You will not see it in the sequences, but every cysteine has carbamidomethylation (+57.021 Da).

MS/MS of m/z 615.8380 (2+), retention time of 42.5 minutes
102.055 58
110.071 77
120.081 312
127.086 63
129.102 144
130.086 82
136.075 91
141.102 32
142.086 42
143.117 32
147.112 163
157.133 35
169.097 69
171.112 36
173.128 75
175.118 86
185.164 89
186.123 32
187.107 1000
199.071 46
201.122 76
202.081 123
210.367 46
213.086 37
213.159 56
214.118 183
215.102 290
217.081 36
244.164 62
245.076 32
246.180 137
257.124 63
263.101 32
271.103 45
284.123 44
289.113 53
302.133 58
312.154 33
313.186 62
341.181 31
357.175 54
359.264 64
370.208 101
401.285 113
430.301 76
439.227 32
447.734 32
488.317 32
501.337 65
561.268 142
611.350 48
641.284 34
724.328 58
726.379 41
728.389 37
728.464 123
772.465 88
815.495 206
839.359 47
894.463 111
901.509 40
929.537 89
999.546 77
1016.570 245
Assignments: 147.112 [y1+], 246.180 [y2+], 359.264 [y3+], 430.301 [y4+], 501.337 [y5+], 728.464 [y7+], 815.495 [y8+], 929.537 [y9+], 1016.570 [y10+], 215.102 [b2+], 302.133 [b3+], 129.102 [y1-H2O+], 130.086 [y1-NH3+], 999.546 [y10-NH3+], 284.123 [b3-H2O+], 187.107 [a2+], 173.128 [internal-SI-CO], 185.164 [internal-IV-CO], 201.122 [internal-SI], 202.081 [internal-SN], 213.159 [internal-IV], 257.124 [internal-NAA], 271.103 [internal-SNS-H2O], 289.113 [internal-SNS], 370.208 [internal-INAA]
Potential peptides:
1) DVSNSINAAIVK - high
Chemical formula: C52H91N15O19
Matched intensity: 59%
Cleavages seen: 9 of 11
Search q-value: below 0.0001
Protein: Unconventional myosin-VI-like isoform X1 (LOC116306798, A0A6P8J413)
Protein positions: 866-877
Precursor neutral mass: 1229.661 Da

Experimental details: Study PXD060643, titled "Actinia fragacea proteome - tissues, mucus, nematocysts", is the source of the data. organism=Actinia fragacea. Experimental condition: material: nematocysts; extract: SDT buffer protein extract, trypsin digest. Protein digestion was performed with trypsin. Tandem mass spectra were obtained on Q Exactive HF.